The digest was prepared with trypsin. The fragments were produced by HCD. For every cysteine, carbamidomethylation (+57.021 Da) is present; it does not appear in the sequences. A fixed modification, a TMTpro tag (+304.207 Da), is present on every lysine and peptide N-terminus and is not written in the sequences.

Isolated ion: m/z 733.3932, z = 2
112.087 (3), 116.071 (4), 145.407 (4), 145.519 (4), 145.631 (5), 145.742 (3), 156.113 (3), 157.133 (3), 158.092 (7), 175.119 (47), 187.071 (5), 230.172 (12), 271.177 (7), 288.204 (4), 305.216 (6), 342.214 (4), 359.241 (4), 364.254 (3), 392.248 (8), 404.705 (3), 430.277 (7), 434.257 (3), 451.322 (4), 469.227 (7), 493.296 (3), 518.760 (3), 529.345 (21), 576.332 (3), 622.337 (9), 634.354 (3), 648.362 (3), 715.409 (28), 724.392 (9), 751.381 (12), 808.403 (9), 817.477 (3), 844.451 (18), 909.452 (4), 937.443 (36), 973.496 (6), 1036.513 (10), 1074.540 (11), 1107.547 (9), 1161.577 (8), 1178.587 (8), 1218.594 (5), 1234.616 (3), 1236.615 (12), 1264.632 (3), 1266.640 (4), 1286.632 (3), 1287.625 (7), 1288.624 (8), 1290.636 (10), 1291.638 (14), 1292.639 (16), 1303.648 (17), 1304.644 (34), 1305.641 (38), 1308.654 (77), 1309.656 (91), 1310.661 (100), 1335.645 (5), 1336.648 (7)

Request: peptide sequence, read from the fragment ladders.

With a charge of 2+, the precursor at m/z 733.3932 amounts to 1464.772 Da as a neutral molecule.

With water plus a proton (19.018) as the starting point, the y ladder from the C-terminus reads:
y1 175.119: +156.101 = R
y2 288.204: +113.085 = L/I
y3 359.241: +71.037 = A
y4 430.277: +71.036 = A
y5 529.345: +99.068 = V
y 715.409: +186.064 = possibly W, or A + D, or E + G
y 844.451: +129.042 = E
y 973.496: +129.045 = E
y 1074.540: +101.044 = T
Remainder from the last y ion to MH+: 391.24 = S with the terminal +304.21

b-ion ladder, read starting at the N-terminus, from a single proton (1.007):
b1 392.248: +391.241 = S with the terminal +304.21
b2 493.296: +101.048 = T
b3 622.337: +129.041 = E
b4 751.381: +129.044 = E
b5 808.403: +57.022 = G
b6 937.443: +129.040 = E
b7 1036.513: +99.070 = V
b8 1107.547: +71.034 = A
b9 1178.587: +71.040 = A
The whole peptide (MH+ - H2O) lies 269.18 above the last b ion, matching possibly L/I + R

Record: peptide STEEGEVAALR, matched; mass 1464.774 Da, calculated. Telling L from I takes more than these masses.

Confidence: 99%
Ion assignments: 112.087 -> immonium R-NH3, 158.092 -> y1-NH3+, 175.119 -> y1+, 271.177 -> y2-NH3+, 288.204 -> y2+, 305.216 -> intact tag, 342.214 -> y3-NH3+, 359.241 -> y3+, 364.254 -> a1+, 392.248 -> b1+, 430.277 -> y4+, 493.296 -> b2+, 529.345 -> y5+, 622.337 -> b3+, 715.409 -> y7+, 724.392 -> precursor-H2O++, 751.381 -> b4+, 808.403 -> b5+, 844.451 -> y8+, 909.452 -> a6+, 937.443 -> b6+, 973.496 -> y9+, 1036.513 -> b7+, 1074.540 -> y10+, 1107.547 -> b8+, 1178.587 -> b9+